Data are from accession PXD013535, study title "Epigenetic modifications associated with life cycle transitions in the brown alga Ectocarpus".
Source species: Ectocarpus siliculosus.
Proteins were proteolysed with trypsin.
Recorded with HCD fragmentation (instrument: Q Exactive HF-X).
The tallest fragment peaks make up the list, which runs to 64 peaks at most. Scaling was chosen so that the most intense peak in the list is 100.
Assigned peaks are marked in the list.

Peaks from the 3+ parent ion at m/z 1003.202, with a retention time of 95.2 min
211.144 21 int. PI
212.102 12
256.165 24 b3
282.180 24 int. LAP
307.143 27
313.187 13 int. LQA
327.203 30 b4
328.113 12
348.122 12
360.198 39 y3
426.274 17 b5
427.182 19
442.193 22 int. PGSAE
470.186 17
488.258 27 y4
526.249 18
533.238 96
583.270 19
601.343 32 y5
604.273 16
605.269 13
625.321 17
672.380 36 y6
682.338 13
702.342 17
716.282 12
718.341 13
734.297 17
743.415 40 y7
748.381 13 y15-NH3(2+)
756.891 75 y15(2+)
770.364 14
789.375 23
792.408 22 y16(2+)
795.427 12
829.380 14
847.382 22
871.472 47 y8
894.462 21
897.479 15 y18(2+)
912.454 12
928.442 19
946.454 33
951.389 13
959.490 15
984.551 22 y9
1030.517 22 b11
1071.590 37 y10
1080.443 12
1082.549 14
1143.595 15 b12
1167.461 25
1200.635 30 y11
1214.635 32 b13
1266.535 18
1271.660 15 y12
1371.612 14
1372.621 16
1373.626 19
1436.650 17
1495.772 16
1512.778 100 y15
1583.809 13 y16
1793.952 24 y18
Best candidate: AIAAVSPTDGFLAPIAPGSAESLQAALQGQR
Chance of being right: 99%
Runners-up: -
Mods: none | Chemical formula: C132H215N37O43 | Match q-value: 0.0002 | Protein match: MACPF domain-containing protein (Esi_0260_0036, D7FTW7) | Residues: 462-492 | Taxon: Ectocarpus siliculosus